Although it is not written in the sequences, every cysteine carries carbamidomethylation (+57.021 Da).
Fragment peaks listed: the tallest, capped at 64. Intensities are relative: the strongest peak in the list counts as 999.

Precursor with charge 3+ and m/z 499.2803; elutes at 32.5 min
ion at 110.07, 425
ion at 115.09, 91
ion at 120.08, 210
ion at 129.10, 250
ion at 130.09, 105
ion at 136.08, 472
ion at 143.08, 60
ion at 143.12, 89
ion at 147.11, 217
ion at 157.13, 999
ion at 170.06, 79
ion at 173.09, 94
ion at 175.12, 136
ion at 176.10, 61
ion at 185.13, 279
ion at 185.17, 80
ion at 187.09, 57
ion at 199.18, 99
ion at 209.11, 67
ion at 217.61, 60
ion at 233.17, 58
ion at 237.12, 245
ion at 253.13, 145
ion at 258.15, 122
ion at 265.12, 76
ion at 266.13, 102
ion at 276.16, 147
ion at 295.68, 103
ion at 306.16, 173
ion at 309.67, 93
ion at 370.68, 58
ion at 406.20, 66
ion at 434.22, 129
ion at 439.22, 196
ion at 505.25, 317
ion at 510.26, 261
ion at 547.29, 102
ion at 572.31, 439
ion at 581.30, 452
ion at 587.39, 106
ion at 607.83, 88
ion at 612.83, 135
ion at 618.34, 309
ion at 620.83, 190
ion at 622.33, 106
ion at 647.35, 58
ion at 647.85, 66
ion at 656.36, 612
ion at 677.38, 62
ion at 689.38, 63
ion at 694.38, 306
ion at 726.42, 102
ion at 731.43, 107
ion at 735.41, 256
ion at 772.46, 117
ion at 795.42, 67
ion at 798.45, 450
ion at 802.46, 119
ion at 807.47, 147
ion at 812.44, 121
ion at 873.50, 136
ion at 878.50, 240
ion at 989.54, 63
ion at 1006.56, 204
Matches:
- ALPAHQALLAAYEK - 0.99
Modified residues: none | Molecular formula: C69H110N18O19 | Calculated mass: 1494.8195 Da | Precursor mass error: -0.3 ppm | Explained intensity: 67% | Bonds covered: 12 of 13 | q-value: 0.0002
Peak annotations:
ion at 110.07, 425 = H immonium
ion at 115.09, 91 = int. AA-CO
ion at 120.08, 210 = ?
ion at 129.10, 250 = y1-H2O
ion at 130.09, 105 = y1-NH3
ion at 136.08, 472 = Y immonium
ion at 143.08, 60 = int. AA
ion at 143.12, 89 = ?
ion at 147.11, 217 = y1
ion at 157.13, 999 = a2
ion at 170.06, 79 = ?
ion at 173.09, 94 = ?
ion at 175.12, 136 = ?
ion at 176.10, 61 = ?
ion at 185.13, 279 = b2
ion at 185.17, 80 = ?
ion at 187.09, 57 = ?
ion at 199.18, 99 = ?
ion at 209.11, 67 = int. AH
ion at 217.61, 60 = ?
ion at 233.17, 58 = ?
ion at 237.12, 245 = ?
ion at 253.13, 145 = ?
ion at 258.15, 122 = y2-H2O
ion at 265.12, 76 = ?
ion at 266.13, 102 = int. HQ
ion at 276.16, 147 = y2
ion at 295.68, 103 = ?
ion at 306.16, 173 = int. PAH
ion at 309.67, 93 = b6²⁺
ion at 370.68, 58 = ?
ion at 406.20, 66 = ?
ion at 434.22, 129 = int. PAHQ
ion at 439.22, 196 = y3
ion at 505.25, 317 = int. PAHQA
ion at 510.26, 261 = y4
ion at 547.29, 102 = ?
ion at 572.31, 439 = y10²⁺
ion at 581.30, 452 = y5
ion at 587.39, 106 = ?
ion at 607.83, 88 = y11²⁺
ion at 612.83, 135 = ?
ion at 618.34, 309 = b6
ion at 620.83, 190 = ?
ion at 622.33, 106 = ?
ion at 647.35, 58 = y12-H2O²⁺
ion at 647.85, 66 = y12-NH3²⁺
ion at 656.36, 612 = y12²⁺
ion at 677.38, 62 = ?
ion at 689.38, 63 = b7
ion at 694.38, 306 = y6
ion at 726.42, 102 = ?
ion at 731.43, 107 = ?
ion at 735.41, 256 = ?
ion at 772.46, 117 = ?
ion at 795.42, 67 = ?
ion at 798.45, 450 = ?
ion at 802.46, 119 = b8
ion at 807.47, 147 = y7
ion at 812.44, 121 = ?
ion at 873.50, 136 = ?
ion at 878.50, 240 = y8
ion at 989.54, 63 = y9-NH3
ion at 1006.56, 204 = y9

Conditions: Cleavage enzyme: trypsin. For these measurements the instrument was Orbitrap Fusion Lumos and fragmentation was done by HCD.